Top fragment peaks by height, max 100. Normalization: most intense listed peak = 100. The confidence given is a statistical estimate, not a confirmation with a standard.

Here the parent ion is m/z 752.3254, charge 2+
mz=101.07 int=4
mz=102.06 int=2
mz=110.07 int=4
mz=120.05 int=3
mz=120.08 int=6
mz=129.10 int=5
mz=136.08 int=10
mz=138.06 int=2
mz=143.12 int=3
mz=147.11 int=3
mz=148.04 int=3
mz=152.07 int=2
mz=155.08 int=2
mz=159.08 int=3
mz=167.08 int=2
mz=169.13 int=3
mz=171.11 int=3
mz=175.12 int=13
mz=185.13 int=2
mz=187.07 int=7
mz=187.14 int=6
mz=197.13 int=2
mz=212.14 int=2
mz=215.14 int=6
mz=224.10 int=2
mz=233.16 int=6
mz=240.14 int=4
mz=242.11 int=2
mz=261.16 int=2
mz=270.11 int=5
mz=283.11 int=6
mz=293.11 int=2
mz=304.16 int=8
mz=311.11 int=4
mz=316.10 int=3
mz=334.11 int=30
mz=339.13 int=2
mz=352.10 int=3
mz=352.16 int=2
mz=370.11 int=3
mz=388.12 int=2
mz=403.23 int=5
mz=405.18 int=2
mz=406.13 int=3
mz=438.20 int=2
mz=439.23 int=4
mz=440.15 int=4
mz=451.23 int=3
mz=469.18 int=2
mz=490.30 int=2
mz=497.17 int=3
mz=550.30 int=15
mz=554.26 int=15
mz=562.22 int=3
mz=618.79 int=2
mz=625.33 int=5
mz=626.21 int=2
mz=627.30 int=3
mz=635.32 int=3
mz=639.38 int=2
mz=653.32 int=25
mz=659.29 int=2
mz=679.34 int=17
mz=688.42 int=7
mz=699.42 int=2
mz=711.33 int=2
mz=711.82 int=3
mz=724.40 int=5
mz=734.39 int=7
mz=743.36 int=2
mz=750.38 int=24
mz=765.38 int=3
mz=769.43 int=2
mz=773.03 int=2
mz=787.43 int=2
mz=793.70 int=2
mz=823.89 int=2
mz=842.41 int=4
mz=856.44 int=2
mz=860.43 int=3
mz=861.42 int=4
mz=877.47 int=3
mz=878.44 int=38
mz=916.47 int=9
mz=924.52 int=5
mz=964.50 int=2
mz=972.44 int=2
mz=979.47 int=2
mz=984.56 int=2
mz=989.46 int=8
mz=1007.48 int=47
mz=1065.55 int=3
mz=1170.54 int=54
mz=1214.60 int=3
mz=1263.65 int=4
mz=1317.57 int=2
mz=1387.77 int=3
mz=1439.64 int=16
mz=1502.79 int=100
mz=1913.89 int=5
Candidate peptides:
- DAM(ox)YEQAEFVER - firm, 99%
Modified residues: oxidation on M3 | Chemical formula: C64H94N16O24S | Calculated monoisotopic mass: 1502.6348 Da | Error: +1.0 ppm | Explained intensity: 48% | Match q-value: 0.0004
Ions assigned:
175.12	y1+
304.16	y2+
403.23	y3+
550.30	y4+
679.34	y5+
750.38	y6+
878.44	y7+
1007.48	y8+
1170.54	y9+
1317.57	y10+
659.29	y10++
187.07	b2+
334.11	b3+
497.17	b4+
626.21	b5+
860.43	y7-H2O+
989.46	y8-H2O+
627.30	y10-CH4SO++
270.11	b3-CH4SO+
316.10	b3-H2O+
159.08	a2+
469.18	a4+
283.11	internal-M(ox)Y-CO
293.11	internal-YE
311.11	internal-M(ox)Y
440.15	internal-M(ox)YE
101.07	Q immonium
102.06	E immonium
120.08	F immonium
136.08	Y immonium

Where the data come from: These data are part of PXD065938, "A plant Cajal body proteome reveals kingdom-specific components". Organism of origin: Nicotiana benthamiana. The sample: material: leaf nuclear fractions and isolated Cajal bodies; extract: fluorescence-activated sorted nuclei and particles, crosslink reversed; method: label-free, Orbitrap Exploris 480, top20 HCD; pooled peak list. Peptides were produced with trypsin as the protease. Multiply charged fragments may be listed at their singly charged m/z, since the data were charge-deconvoluted.